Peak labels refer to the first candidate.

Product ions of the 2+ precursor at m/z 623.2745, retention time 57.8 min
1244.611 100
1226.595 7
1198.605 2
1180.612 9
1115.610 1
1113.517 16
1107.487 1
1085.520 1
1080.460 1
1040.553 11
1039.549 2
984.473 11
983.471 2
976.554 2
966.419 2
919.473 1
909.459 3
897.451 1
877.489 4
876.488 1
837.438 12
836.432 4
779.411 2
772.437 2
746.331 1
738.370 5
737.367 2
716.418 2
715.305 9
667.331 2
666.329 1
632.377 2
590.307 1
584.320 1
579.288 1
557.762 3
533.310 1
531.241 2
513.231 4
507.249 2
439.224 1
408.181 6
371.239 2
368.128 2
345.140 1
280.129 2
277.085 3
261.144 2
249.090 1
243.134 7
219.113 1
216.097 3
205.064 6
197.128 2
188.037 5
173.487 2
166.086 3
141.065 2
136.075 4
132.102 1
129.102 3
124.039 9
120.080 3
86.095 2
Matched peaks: y1 +F at 166.086; y2 +N at 280.129; y6 at 715.305; b2 +SQ at 216.097; b3 +E at 345.140; b5 +SV at 531.241; b7 +SQ at 746.331; b9 +GY at 966.419; b10 +N at 1080.460; b5-H2O at 513.231; Imm-F at 120.080; Imm-Y at 136.075
Match: SQESVSQGYNF (0.90)
Cleavages seen: 6 of 10
Source protein: Protein transport protein Sec24A (SEC24A, O95486)
Protein positions: 42-52
Neutral mass: 1244.534 Da

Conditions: Origin (species): Homo sapiens. Recorded for this sample: run type: fraction series; strain: SK-N-MC expressing HLA-A*02:01; material: cells; health: Ewing sarcoma; treatment: untreated; extract: HLA class I peptides (bb7.2 immunoprecipitation); fraction: 6. No protease was added before measurement. MS instrument: Orbitrap Fusion.